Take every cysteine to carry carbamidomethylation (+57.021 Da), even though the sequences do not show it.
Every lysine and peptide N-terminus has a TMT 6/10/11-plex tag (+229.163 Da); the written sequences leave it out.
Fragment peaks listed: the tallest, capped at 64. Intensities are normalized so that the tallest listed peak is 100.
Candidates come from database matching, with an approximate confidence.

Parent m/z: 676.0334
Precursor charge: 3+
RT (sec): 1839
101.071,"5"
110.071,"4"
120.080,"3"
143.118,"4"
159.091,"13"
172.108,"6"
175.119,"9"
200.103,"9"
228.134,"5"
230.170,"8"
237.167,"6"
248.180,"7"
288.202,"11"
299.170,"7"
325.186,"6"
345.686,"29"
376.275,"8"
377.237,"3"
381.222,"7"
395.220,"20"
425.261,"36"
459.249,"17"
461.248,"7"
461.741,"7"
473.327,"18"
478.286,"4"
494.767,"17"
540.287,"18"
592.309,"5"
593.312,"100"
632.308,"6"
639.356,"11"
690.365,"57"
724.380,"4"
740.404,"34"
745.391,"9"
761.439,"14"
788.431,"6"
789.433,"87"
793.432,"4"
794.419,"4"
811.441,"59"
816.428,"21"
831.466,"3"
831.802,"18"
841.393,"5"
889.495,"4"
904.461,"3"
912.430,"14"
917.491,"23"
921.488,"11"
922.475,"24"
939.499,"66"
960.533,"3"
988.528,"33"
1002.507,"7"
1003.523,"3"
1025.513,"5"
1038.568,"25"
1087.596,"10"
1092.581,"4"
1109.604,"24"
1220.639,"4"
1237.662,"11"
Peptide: FTDPVQAVQATVDHIR (high, 99%)
Modifications: only the fixed ones
Monoisotopic mass: 2025.0846 Da
Mass error: -3.1 ppm
Backbone bonds with an ion: 15 of 15
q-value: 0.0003
Residues the ladder does not order: none
Identified fragments: imm(Q) 101.071; imm(H) 110.071; imm(F) 120.080; QA-CO internal 172.108; y1 175.119; QA internal 200.103; VQ internal 228.134; whole tag 230.170; y2 288.202; VQA internal 299.170; PVQ internal 325.186; b1 377.237; y3 425.261; y8-H2O++ 461.248; y8-NH3++ 461.741; b2 478.286; y4 540.287; b3 593.312; y5 639.356; b4 690.365; y6 740.404; a5 761.439; b5 789.433; y7-H2O 793.432; y7-NH3 794.419; y7 811.441; y15-H2O++ 816.428; a6 889.495; b6 917.491; y8-H2O 921.488; y8-NH3 922.475; y8 939.499; a7 960.533; b7 988.528; y9 1038.568; b8 1087.596; y10-NH3 1092.581; y10 1109.604; y11-NH3 1220.639; y11 1237.662
Probably mixed in: TEDGLAWIAWDHDLR (3+, m/z 676.34): b4 632.308; b5 745.391; y6 841.393; y7 912.430; b7 1002.507; y8 1025.513

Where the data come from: Organism: Thermochaetoides thermophila. Recorded for this sample: strain: CGMCC 3.17990; material: mycelium; medium: CCM medium; time: 3 days growth; temperature: 30, 50 and 55 °C mixed in one TMT set; fraction: 12. Cleaved with trypsin. MS2 spectra: HCD, acquired on Q Exactive Plus.